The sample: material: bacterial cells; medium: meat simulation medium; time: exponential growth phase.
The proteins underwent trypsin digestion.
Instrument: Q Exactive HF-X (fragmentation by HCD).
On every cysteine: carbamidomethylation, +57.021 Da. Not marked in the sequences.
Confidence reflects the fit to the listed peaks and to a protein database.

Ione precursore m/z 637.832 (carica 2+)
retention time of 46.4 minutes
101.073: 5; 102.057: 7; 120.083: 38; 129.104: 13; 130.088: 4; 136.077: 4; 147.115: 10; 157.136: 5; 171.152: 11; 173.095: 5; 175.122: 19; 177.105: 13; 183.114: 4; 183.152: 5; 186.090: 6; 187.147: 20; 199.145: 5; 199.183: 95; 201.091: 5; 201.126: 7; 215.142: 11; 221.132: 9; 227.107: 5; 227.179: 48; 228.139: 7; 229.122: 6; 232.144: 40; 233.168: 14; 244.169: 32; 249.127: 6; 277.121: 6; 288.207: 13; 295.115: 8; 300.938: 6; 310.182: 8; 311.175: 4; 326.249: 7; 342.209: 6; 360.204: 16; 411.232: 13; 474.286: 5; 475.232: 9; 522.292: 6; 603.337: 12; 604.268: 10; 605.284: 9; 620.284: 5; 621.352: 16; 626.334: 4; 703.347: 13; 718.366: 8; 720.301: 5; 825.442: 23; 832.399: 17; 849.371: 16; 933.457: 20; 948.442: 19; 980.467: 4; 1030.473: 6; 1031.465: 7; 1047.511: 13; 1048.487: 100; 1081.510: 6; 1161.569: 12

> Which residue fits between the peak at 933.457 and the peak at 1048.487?
Gap of 115.030 observed, consistent with residue mass 115.027 for aspartate (D).

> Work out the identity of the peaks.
[(102.057, "imm E"), (175.122, "y1"), (199.183, "a2"), (227.179, "b2"), (288.207, "y2"), (342.209, "b3"), (474.286, "y3"), (603.337, "y4"), (718.366, "y5"), (933.457, "y7"), (1030.473, "y8-H2O"), (1031.465, "y8-NH3"), (1048.487, "y8"), (1161.569, "y9")]

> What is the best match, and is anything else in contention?
1) IIDTNDEWIR	confident

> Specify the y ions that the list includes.
y1, y2, y3, y4, y5, y7, y8 and y9.

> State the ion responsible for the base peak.
The peak at m/z 1048.487 is assigned to y8, which represents the last 8 residues (DTNDEWIR), charge 1+.

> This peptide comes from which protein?
Beta-ketoacyl-[acyl-carrier-protein] synthase III (fabH, A0A1D2KCR8, Brochothrix thermosphacta), residues 25 to 34.